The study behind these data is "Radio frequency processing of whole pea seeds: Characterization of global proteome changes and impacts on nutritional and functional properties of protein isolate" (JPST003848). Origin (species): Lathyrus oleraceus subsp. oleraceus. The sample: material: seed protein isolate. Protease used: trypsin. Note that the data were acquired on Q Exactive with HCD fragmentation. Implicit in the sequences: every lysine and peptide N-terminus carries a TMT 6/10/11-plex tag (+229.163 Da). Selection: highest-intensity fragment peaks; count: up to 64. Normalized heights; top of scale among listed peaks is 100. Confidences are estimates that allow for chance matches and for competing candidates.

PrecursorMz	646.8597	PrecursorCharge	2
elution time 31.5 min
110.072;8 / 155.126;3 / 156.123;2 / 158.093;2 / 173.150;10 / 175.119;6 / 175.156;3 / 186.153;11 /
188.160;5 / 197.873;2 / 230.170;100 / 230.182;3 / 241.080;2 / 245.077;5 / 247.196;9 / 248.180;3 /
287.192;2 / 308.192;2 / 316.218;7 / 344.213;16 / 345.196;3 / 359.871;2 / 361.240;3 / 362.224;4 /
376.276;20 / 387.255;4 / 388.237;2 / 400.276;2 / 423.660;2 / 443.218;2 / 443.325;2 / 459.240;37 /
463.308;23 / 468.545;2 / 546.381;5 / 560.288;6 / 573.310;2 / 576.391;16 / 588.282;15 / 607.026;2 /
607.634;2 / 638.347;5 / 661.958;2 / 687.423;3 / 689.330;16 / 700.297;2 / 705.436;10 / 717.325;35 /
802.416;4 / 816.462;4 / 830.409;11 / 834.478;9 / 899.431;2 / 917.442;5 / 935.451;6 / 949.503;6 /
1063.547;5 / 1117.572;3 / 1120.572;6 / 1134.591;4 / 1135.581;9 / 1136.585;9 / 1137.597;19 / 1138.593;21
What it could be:
#1 NDEELSK, probability 0.99
Monoisotopic mass: 1291.7025 Da | Intensity explained: 65% | Stretches of unproven order: none
Fragment assignments:
tag ion 230.17
int DE 245.08
a1 316.22
b1 344.21
y1 376.28
b2 459.24
y2 463.31
a3 560.29
y3 576.39
b3 588.28
p-NH3 2+ 638.35
y4-H2O 687.42
a4 689.33
b4-NH3 700.30
y4 705.44
b4 717.33
a5 802.42
y5-H2O 816.46
b5 830.41
y5 834.48
b6-H2O 899.43
b6 917.44
y6 949.50